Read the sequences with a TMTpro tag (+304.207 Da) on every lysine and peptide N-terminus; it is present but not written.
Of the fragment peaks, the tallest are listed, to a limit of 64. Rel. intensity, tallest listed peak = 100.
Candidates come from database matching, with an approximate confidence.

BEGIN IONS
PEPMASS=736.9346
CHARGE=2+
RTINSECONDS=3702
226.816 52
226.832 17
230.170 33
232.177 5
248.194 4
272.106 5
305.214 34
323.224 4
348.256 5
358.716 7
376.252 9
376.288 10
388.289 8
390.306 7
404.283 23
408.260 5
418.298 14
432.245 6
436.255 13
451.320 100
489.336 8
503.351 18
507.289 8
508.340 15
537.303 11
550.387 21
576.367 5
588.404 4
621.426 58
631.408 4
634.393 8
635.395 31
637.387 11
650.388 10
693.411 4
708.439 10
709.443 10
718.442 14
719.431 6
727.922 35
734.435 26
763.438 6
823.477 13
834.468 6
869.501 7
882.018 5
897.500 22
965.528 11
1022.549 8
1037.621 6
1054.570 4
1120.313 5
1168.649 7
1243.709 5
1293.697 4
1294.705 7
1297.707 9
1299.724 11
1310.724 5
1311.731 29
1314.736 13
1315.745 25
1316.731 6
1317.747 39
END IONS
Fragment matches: {"451.32": "y(1)", "508.34": "y(2)", "637.39": "y(3)", "823.48": "y(5)", "1037.62": "y(7)", "436.26": "b(1)", "537.30": "b(2)", "650.39": "b(3)", "965.53": "b(6)", "1022.55": "b(7)", "718.44": "y(4)-H2O", "719.43": "y(4)-NH3", "408.26": "a(1)", "727.92": "p-H2O^2", "305.21": "cleaved tag"}
Top hit: MTISVEGK
Probability correct: 99%
Molecular formula: C52[13C]14H115N11[15N]4O19S; Monoisotopic mass: 1471.8565 Da; Mass error: -1.3 ppm; Share of listed intensity explained: 31%; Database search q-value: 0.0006; Neutral mass: 1471.855 Da; Order taken from the database: S4-V5

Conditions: Digestion of the proteins employed trypsin. For these measurements the instrument was Orbitrap Fusion Lumos.